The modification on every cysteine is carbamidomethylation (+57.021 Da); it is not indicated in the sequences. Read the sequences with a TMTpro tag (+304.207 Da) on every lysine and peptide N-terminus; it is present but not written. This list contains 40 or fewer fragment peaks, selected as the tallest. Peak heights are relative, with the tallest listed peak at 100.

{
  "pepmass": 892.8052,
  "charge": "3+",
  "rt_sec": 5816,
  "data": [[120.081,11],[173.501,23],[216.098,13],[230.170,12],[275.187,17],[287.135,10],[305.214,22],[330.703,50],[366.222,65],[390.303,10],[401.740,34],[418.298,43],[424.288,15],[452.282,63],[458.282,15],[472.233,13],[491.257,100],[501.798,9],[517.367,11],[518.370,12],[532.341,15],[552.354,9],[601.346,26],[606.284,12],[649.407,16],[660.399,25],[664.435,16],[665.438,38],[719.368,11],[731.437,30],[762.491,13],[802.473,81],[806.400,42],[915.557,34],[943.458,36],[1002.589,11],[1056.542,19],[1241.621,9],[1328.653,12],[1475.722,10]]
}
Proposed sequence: LNQAAISQAFSNALHSLDGATSR
P(correct): 99%
Calculated mass: 2675.3952 Da
Precursor error: -0.5 ppm
Species: Rattus norvegicus
Residues the ladder does not order: Q8-A9, N12-A13, G19-R23
Fragment ions: F immonium = 120.081; internal SQ = 216.098; internal SQA = 287.135; intact tag = 305.214; a1 = 390.303; b1 = 418.298; y9^2+ = 472.233; y5 = 491.257; b2 = 532.341; y6 = 606.284; b3 = 660.399; y7 = 719.368; b4 = 731.437; b5 = 802.473; y8 = 806.400; b6 = 915.557; y9 = 943.458; b7 = 1002.589; y10 = 1056.542; y12 = 1241.621; y13 = 1328.653; y14 = 1475.722

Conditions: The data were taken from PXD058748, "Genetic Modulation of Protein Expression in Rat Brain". In terms of species, the sample is from Rattus norvegicus. Recorded for this sample: material: whole brain. The proteins were cleaved with trypsin. Run on Orbitrap Fusion, fragmented with HCD.